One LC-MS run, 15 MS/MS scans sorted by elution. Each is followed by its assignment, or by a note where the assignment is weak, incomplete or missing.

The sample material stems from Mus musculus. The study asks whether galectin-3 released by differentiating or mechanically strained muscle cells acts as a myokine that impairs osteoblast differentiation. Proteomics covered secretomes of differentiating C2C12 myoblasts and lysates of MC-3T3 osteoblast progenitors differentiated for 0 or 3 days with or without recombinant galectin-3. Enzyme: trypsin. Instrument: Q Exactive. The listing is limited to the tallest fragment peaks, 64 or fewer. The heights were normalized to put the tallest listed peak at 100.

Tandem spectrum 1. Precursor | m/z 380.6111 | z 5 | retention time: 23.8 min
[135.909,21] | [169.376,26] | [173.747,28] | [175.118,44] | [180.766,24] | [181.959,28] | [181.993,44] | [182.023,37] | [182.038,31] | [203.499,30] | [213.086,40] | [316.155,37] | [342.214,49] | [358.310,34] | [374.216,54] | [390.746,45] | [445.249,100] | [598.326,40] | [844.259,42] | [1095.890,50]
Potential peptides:
* RKPDTIEVQQMKAQAR, probability 90%
Marked peaks:
175.118,y1
374.216,y3
445.249,y4
598.326,b5

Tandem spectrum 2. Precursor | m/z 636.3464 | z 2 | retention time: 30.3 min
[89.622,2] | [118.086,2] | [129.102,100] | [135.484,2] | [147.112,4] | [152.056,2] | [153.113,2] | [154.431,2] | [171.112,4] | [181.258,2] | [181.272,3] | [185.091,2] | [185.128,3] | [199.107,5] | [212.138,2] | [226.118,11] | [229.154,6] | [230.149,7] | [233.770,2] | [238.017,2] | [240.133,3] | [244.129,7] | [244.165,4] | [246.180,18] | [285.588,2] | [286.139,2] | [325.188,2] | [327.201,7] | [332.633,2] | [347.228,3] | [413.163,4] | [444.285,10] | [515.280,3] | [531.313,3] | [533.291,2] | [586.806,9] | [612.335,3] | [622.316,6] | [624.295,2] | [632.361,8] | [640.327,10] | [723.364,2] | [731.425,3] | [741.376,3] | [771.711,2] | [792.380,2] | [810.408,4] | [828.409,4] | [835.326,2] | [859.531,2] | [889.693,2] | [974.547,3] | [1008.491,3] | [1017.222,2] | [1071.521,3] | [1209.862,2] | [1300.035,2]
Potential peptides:
* [Gln->pyro-Glu]-QSVDKVTSPTKV, probability 99%
Marked peaks:
118.086,y1
229.154,y2-NH3
246.180,y2
286.139,int(TSP)
327.201,int(PTK)
347.228,y3
413.163,b4
444.285,y4
531.313,y5
612.335,a6
622.316,b6-H2O
632.361,y6
640.327,b6
723.364,b7-H2O
731.425,y7
741.376,b7
810.408,b8-H2O
828.409,b8
859.531,y8
974.547,y9
1008.491,b10-H2O

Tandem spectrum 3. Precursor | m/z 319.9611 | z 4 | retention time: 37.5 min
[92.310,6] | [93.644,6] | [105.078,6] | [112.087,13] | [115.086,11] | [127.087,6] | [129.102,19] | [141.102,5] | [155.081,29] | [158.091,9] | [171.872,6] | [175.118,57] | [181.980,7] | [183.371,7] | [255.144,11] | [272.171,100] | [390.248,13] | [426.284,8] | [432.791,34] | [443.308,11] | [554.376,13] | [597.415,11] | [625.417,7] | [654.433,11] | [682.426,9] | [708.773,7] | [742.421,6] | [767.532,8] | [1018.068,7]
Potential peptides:
* RVGLKAPGIIPR, probability 99%
Marked peaks:
112.087,imm R-NH3
127.087,int(PG-CO)
155.081,int(PG)
158.091,y1-NH3
175.118,y1
255.144,y2-NH3
272.171,y2
390.248,b8++
426.284,b4
554.376,b5
597.415,a6
625.417,b6

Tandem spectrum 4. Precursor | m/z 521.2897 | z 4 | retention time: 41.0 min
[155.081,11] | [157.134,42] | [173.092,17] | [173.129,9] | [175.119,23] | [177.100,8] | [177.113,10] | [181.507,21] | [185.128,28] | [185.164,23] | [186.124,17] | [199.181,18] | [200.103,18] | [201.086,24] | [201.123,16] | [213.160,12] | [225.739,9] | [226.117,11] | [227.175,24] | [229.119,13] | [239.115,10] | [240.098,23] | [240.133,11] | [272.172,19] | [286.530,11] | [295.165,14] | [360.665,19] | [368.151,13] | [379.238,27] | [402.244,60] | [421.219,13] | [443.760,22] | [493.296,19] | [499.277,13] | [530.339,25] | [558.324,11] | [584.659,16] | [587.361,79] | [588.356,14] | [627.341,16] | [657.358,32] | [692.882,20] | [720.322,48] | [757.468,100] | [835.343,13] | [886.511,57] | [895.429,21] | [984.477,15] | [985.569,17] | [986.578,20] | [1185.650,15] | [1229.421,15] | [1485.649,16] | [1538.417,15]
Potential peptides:
* IAEQQKAQAEVEGLGKGVAR, probability 99%
Marked peaks:
157.134,a2
173.092,int(AE-CO)
175.119,y1
185.128,b2
186.124,int(GK)
200.103,int(AQ)
201.086,int(AE)
201.123,int(EV-CO)
229.119,int(EV)
379.238,y8++
402.244,y4
443.760,y9++
493.296,y10++
530.339,y5
587.361,y6
657.358,y13++
692.882,y14++
757.468,y8
886.511,y9
985.569,y10
986.578,y10 isotope
1185.650,y12

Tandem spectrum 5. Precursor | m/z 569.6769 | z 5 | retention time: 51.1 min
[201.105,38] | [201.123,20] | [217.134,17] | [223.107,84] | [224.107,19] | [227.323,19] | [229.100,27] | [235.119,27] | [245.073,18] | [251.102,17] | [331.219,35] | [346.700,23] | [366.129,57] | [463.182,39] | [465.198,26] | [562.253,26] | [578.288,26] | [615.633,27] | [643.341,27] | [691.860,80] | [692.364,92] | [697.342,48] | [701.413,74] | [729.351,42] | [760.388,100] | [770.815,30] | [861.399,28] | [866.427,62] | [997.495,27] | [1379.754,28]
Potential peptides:
* SYDVPPPPMEPDHPFYSNISKDRR, probability 90%
Marked peaks:
201.105,int(PM-CO)
201.123,int(IS)
223.107,a2
229.100,int(PM)
235.119,int(HP)
251.102,b2
331.219,y2
366.129,b3
465.198,b4
562.253,b5
643.341,y10++
691.860,y11++
692.364,y11++ isotope
729.351,y18+++
760.388,y12++
866.427,y14++

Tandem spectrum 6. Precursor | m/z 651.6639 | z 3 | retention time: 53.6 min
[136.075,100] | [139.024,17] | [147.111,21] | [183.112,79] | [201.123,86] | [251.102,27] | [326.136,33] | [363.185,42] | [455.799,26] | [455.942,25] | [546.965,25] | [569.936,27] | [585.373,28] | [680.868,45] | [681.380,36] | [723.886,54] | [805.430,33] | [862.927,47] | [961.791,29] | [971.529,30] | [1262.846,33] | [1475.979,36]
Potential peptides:
* EVDYSGLRVQAMQISEK, probability 90%
Marked peaks:
136.075,imm Y
147.111,y1
201.123,a2
251.102,int(YS)
326.136,b3-H2O
363.185,y3
723.886,y13++
805.430,y14++
862.927,y15++

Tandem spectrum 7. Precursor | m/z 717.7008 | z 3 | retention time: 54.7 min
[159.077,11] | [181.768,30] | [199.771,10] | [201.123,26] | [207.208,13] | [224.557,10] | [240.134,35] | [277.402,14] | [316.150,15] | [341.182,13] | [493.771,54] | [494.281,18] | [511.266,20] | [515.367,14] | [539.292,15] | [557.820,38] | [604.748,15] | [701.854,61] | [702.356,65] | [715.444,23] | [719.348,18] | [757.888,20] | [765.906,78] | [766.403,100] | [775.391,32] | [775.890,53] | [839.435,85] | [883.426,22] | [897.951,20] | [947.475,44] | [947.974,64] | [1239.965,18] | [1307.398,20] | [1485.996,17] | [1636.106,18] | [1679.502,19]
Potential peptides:
* GTVTDFPGFDGRADAEVLRK, probability 90%
Marked peaks:
159.077,b2
240.134,b3-H2O
316.150,int(VTD)
341.182,b4-H2O
515.367,y4
557.820,y10++
715.444,y6
765.906,y14++
766.403,y14++ isotope
839.435,y15++
947.475,y17++
947.974,y17++ isotope

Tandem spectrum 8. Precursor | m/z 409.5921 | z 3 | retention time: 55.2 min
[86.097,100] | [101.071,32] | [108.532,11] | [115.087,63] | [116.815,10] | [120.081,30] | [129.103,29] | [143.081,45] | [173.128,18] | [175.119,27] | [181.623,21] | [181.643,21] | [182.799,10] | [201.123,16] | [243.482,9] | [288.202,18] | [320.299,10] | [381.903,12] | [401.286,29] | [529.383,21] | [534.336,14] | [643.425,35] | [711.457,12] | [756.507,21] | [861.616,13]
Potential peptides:
* AAQSLLNKLIR, probability 99%
Marked peaks:
86.097,imm L/I
101.071,imm Q
115.087,a2
143.081,b2
173.128,int(SL-CO)
175.119,y1
201.123,int(SL)
288.202,y2
401.286,y3
529.383,y4
534.336,y9-NH3++
643.425,y5
756.507,y6

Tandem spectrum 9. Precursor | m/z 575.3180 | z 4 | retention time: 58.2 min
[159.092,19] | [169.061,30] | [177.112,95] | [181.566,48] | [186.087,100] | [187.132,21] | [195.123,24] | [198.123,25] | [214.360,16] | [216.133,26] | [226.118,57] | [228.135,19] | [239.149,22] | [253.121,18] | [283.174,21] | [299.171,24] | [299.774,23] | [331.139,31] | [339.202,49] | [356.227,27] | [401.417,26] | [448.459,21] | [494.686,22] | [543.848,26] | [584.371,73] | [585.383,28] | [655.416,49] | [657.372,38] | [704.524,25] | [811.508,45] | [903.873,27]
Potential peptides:
* ANLPQSFQVDTSKAGVAPLQVK, probability 90%
Marked peaks:
169.061,b2-NH3
186.087,b2
228.135,int(AGV)
299.171,b3
339.202,int(LPQ)
356.227,y3-H2O
584.371,y5
655.416,y6
657.372,y13++
811.508,y8

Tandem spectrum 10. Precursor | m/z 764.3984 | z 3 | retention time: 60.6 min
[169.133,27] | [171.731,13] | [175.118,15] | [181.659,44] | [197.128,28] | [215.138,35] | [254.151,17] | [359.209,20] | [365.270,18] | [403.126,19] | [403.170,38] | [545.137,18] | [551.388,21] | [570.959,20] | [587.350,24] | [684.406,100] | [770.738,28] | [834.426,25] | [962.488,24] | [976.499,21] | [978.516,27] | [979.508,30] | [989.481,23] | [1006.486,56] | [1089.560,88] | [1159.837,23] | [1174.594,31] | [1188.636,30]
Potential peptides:
* ELSFGRGSTAPVGGGSFPTITPR, probability 90%
Marked peaks:
169.133,int(PV-CO)
175.118,y1
197.128,int(PV)
215.138,a2
254.151,int(PVG)
587.350,y5
684.406,y6
834.426,b8
989.481,b10-NH3
1006.486,b10
1089.560,y11
1188.636,y12

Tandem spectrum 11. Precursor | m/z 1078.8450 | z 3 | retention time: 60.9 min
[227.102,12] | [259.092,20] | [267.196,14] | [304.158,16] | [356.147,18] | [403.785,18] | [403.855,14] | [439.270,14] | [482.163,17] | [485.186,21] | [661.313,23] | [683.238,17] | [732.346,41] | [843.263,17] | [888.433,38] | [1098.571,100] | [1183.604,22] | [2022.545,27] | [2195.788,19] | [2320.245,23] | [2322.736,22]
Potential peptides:
* STVFKTTIPEEEEEEEEEPIGVAVEEER, probability 60%
Marked peaks:
227.102,int(PE)
259.092,int(EE)
304.158,y2
485.186,int(PEEE)
661.313,y5
732.346,y6
888.433,y8
1098.571,y10

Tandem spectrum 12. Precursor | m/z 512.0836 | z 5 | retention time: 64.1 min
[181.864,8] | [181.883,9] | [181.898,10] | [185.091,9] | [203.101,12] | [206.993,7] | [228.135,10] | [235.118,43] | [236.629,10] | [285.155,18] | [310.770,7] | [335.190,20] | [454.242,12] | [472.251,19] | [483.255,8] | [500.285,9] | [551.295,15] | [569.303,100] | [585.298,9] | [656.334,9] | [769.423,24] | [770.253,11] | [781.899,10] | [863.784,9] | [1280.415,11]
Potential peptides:
* TTTGNKVFGALKGAVDGGLSIPHSTK, probability 60%
Marked peaks:
185.091,b2-H2O
203.101,b2
228.135,y6+++
235.118,int(PH)
236.629,y4++
285.155,y5++
335.190,y3
454.242,y4-H2O
472.251,y4
551.295,y5-H2O
569.303,y5
585.298,b6-H2O
769.423,y7

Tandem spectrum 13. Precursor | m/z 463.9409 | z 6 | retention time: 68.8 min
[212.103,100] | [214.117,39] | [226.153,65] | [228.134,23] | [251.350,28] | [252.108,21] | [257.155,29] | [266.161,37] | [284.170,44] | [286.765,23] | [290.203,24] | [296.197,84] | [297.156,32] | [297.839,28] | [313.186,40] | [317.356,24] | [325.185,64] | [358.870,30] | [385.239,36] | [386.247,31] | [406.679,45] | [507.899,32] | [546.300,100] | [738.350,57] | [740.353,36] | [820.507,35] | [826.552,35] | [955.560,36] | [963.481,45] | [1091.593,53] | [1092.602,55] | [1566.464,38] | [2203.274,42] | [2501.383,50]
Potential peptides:
* VTIAQGGVLPNIQAVLLPKKTESHHK, probability 60%
Marked peaks:
214.117,int(GGV)
266.161,y2-H2O
284.170,y2
296.197,b3-H2O
313.186,int(IAQ)
325.185,int(LPN)
385.239,b4
546.300,y9++
738.350,y6
1091.593,y9
1092.602,y9 isotope

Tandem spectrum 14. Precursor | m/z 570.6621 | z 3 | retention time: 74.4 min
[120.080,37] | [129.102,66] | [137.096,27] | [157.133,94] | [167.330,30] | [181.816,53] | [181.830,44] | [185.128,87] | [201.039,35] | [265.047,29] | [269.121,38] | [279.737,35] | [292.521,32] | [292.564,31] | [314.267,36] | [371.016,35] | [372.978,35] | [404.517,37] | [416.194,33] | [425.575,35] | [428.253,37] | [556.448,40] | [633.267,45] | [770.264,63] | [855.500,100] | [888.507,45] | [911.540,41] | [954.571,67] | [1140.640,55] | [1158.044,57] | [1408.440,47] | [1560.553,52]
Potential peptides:
* ALVSAQWVAEALKAPR, probability 90%
Marked peaks:
157.133,a2
185.128,b2
428.253,y8++
855.500,y8
954.571,y9
1140.640,y10

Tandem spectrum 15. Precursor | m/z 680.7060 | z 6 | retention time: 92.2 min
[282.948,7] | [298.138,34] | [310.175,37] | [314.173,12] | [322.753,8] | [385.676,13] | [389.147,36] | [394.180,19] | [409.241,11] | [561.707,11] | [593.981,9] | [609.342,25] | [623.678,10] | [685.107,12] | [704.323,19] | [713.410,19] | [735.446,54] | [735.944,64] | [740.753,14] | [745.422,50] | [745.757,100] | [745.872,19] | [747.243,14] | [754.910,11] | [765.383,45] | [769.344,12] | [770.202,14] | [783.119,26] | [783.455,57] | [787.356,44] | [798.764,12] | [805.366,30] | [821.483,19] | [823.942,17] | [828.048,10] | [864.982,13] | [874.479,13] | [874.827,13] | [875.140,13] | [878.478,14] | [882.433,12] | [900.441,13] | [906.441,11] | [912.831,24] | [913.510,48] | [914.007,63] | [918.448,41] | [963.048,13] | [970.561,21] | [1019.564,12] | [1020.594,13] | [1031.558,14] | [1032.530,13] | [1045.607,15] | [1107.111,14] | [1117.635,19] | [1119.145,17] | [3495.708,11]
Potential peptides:
* KDGSASGTTLLEALDC[Carbamidomethyl]ILPPTRPTDKPLRLPLQDVYK, probability 90%
Marked peaks:
310.175,y2
389.147,int(LDC[Carbamidomethyl])
394.180,b9-H2O++
409.241,y3
704.323,b8
735.446,y12++
735.944,y12++ isotope
745.422,y19+++
745.757,y19+++ isotope
783.119,y20+++
783.455,y20+++ isotope
787.356,b9-H2O
805.366,b9
900.441,b10-H2O
918.448,b10
1020.594,y17++
1117.635,y19++